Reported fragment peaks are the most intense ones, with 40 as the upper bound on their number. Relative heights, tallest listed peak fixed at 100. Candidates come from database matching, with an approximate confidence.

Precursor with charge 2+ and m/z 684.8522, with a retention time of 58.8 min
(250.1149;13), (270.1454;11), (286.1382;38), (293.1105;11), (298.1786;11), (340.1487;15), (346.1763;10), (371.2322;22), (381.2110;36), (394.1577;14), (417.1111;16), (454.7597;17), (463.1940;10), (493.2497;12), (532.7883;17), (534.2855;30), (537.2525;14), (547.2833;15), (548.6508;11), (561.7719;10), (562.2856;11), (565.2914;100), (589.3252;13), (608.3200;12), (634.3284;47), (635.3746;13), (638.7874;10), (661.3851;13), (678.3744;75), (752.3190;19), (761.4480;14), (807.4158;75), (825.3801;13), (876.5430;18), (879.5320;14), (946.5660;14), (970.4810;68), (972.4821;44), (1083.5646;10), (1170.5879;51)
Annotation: 565.2914: y5, 678.3744: y6, 807.4158: y7, 970.4810: y8, 1083.5646: y9, 1170.5879: y10, 634.3284: y11++, 286.1382: b3, 562.2856: b5, 547.2833: y5-H2O, 381.2110: b4-H2O, 534.2855: a5, 293.1105: int(YE)
Suggested sequence: TPSLYELPYGTK - 99%
Mods: none; Molecular formula: C64H97N13O20; Theoretical neutral mass: 1367.6973 Da; Precursor mass error: -5.4 ppm; Bonds covered: 7 of 11; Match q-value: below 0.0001; Measured neutral mass: 1367.690 Da; Order not fixed by the main ion series: P8-K12

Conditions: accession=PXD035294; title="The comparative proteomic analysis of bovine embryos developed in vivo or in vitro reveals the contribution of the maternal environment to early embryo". Sample: Bos taurus. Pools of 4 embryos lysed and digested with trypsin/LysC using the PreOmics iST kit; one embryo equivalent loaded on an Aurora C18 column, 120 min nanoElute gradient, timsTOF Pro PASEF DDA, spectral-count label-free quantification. Recorded for this sample: material: pool of 4 embryos; time: 4-6 cell stage. Proteins were proteolysed with trypsin. Acquisition instrument: timsTOF.